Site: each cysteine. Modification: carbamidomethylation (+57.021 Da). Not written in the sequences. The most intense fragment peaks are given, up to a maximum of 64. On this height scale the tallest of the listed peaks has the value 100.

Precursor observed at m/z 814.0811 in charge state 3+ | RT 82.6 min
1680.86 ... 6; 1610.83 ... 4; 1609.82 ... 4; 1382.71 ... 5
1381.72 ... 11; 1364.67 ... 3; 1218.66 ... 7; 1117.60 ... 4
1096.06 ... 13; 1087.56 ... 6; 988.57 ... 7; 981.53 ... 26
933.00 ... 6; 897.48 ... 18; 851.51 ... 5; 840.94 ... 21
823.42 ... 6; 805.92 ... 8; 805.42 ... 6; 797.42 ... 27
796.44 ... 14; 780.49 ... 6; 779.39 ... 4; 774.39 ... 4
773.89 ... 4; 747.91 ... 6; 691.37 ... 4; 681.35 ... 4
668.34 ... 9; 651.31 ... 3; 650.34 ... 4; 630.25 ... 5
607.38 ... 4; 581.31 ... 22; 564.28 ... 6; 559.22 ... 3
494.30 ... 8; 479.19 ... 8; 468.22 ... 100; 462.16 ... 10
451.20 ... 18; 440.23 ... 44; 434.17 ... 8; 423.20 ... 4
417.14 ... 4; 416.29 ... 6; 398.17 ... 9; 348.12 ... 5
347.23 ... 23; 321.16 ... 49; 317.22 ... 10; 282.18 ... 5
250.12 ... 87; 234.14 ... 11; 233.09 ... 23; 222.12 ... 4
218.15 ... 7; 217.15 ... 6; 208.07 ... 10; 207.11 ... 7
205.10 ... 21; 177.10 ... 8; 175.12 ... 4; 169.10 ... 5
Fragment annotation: -
Peptide: no confident match
Precursor neutral mass: 2439.221 Da

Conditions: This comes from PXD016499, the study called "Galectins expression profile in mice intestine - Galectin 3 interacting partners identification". Biological source: Mus musculus. Experimental condition: strain: C57BL/6; material: jejunum enterocytes. The proteins were cleaved with trypsin. Fragmentation = HCD.